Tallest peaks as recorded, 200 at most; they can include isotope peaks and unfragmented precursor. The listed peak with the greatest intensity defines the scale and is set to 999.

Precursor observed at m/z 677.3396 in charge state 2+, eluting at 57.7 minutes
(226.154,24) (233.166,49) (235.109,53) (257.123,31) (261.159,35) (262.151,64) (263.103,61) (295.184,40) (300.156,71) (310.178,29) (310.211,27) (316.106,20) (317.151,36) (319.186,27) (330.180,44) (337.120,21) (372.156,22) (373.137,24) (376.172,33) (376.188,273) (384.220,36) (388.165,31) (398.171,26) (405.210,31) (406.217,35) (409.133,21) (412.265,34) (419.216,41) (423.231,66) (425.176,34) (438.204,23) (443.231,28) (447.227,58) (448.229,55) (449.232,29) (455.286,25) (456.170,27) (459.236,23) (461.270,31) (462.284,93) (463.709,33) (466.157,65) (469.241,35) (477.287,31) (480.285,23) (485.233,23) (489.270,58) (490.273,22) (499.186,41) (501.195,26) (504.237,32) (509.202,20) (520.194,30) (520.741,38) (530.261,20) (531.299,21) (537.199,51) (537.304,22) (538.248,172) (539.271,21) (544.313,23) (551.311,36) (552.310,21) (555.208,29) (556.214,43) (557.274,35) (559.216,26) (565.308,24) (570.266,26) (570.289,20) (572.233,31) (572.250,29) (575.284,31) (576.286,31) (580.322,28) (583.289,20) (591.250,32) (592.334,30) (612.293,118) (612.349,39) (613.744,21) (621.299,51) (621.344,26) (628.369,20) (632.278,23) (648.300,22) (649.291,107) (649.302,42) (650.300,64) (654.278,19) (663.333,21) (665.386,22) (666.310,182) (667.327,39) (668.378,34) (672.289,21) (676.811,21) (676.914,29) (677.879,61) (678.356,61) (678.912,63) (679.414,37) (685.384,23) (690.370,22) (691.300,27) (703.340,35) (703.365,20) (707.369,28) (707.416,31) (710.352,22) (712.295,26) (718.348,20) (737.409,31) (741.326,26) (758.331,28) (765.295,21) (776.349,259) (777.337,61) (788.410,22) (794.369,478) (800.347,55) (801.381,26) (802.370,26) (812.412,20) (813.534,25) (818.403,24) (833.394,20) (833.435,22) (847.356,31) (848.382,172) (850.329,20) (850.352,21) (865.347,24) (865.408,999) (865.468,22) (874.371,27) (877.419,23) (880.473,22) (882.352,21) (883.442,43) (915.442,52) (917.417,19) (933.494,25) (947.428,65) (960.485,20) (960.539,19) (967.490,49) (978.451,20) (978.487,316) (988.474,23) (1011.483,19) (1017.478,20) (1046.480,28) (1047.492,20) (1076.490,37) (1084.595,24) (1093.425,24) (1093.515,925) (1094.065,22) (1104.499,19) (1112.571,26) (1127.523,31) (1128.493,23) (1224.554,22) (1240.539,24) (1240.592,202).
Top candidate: IFDIAQQDEFK
Match probability: 0.99
Other possibilities: -
Molecular formula: C62H92N14O20
Theoretical neutral mass: 1352.6612 Da
Error: +2.5 ppm
Explained intensity: 55%
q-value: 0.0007
Annotation: 233.166: a2, 235.109: int FD-CO, 257.123: int QQ, 261.159: b2, 263.103: int FD, 300.156: int DIA, 373.137: int QDE, 376.188: b3, 405.210: y3-H2O, 423.231: y3, 447.227: int FDIA, 489.270: b4, 490.273: b4 isotope, 501.195: int QQDE, 538.248: y4, 612.293: y10-NH3++, 648.300: y5-H2O, 649.291: y5-NH3, 650.300: y5-NH3 isotope, 666.310: y5, 776.349: y6-H2O, 777.337: y6-NH3, 794.369: y6, 848.382: y7-NH3, 865.408: y7, 960.485: y8-H2O, 978.487: y8, 1076.490: y9-NH3, 1093.515: y9, 1240.592: y10

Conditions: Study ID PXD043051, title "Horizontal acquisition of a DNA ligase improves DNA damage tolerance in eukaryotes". Species: Adineta vaga. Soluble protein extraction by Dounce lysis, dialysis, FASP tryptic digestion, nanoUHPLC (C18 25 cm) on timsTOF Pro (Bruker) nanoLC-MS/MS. Sample conditions: material: whole animal soluble protein extract. Protein cleavage by trypsin. Spectra were acquired on timsTOF Pro.